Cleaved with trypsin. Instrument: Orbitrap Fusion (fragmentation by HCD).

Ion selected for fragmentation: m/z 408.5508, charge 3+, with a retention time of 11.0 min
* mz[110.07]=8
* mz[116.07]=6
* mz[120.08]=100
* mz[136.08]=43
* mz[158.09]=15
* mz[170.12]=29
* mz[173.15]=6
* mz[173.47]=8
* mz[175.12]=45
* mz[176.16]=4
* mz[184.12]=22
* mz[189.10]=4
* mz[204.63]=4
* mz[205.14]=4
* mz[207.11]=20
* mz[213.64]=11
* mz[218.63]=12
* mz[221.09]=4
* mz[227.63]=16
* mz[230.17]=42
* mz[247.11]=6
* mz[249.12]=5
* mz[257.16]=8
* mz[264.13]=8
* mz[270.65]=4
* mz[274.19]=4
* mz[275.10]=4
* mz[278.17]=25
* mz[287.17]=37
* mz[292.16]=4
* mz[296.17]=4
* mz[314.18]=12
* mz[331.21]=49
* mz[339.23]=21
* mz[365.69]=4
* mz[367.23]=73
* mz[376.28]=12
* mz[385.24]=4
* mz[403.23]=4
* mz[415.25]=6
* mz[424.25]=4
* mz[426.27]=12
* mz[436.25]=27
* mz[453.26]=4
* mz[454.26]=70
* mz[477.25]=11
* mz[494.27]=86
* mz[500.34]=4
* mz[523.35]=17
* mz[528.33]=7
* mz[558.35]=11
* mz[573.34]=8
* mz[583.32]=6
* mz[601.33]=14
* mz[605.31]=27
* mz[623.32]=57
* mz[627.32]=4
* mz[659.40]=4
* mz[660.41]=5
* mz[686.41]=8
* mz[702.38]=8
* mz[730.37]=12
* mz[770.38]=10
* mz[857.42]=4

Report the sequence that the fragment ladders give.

From precursor m/z 408.5508 and charge 3+, the neutral mass comes to 1222.631 Da.

For the y series, read from the C-terminus and start from water plus a proton (19.018):
y1 175.12: +156.10 = R
y2 274.19: +99.07 = V
y3 331.21: +57.02 = G
y4 494.27: +163.06 = Y
y5 623.32: +129.05 = E
y6 770.38: +147.06 = F
y7 857.42: +87.04 = S
Subtracting the last y ion from MH+: 366.22 = H with the terminal +229.16

The b ions, taken from the N-terminus, build up from a proton (1.007):
b1 367.23: +366.22 = H with the terminal +229.16
b2 454.26: +87.03 = S
b3 601.33: +147.07 = F
b4 730.37: +129.04 = E

The spectrum is assigned to [TMT6plex]-HSFEYGVR, calculated mass 1222.630 Da.

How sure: confident, 99%
Explained peaks: 175.12 y1, 274.19 y2, 331.21 y3, 494.27 y4, 623.32 y5, 770.38 y6, 857.42 y7, 367.23 b1, 184.12 b1++, 454.26 b2, 227.63 b2++, 601.33 b3, 730.37 b4, 365.69 b4++, 158.09 y1-NH3, 257.16 y2-NH3, 314.18 y3-NH3, 477.25 y4-NH3, 605.31 y5-H2O, 436.25 b2-H2O, 218.63 b2-H2O++, 583.32 b3-H2O, 292.16 b3-H2O++, 339.23 a1, 426.27 a2, 573.34 a3, 702.38 a4, 221.09 int(YG), 110.07 imm. H, 120.08 imm. F, 136.08 imm. Y, 230.17 whole tag